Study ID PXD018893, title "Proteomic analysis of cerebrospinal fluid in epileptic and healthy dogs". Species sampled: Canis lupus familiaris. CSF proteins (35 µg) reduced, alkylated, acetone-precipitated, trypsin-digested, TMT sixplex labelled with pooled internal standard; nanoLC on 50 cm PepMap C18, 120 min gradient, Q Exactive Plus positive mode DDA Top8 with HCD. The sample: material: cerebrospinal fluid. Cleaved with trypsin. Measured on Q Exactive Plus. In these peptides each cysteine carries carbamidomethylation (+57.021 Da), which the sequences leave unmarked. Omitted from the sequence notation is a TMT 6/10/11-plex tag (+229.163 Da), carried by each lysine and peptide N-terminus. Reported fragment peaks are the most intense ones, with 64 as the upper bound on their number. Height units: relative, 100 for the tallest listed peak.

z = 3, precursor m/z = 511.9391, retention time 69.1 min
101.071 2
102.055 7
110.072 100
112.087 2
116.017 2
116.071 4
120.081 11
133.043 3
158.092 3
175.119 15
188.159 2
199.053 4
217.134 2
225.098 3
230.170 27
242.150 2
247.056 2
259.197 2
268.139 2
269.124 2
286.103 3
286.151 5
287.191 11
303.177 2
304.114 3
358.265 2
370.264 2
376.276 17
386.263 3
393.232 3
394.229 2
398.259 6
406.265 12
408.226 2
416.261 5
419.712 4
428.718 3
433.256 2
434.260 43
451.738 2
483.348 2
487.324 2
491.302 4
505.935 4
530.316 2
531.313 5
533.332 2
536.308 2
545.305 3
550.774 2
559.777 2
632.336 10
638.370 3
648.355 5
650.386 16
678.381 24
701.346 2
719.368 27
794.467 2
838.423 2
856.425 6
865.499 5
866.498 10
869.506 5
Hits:
1) GFPFHSSEIQR - very strong
PTMs: only the fixed ones
Molecular formula: C67[13C]4H105N18[15N]O19
Monoisotopic mass: 1532.7939 Da
Error: +1.0 ppm
Matched intensity: 78%
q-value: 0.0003
Precursor neutral mass: 1532.795 Da
Peak labels:
175.12  y(1)
303.18  y(2)
416.26  y(3)
545.31  y(4)
632.34  y(5)
719.37  y(6)
856.43  y(7)
428.72  y(7)(2+)
550.77  y(9)(2+)
287.19  b(1)
434.26  b(2)
531.31  b(3)
678.38  b(4)
408.23  b(5)(2+)
451.74  b(6)(2+)
559.78  b(8)(2+)
158.09  y(1)-NH3
286.15  y(2)-NH3
838.42  y(7)-H2O
419.71  y(7)-H2O(2+)
259.20  a(1)
406.27  a(2)
650.39  a(4)
505.94  prec-H2O(3+)
225.10  int(HS)
242.15  int(IQ)
286.10  int(SSE-H2O)
304.11  int(SSE)
101.07  imm Q
102.06  imm E
110.07  imm H
112.09  imm R-NH3
120.08  imm F
230.17  cleaved tag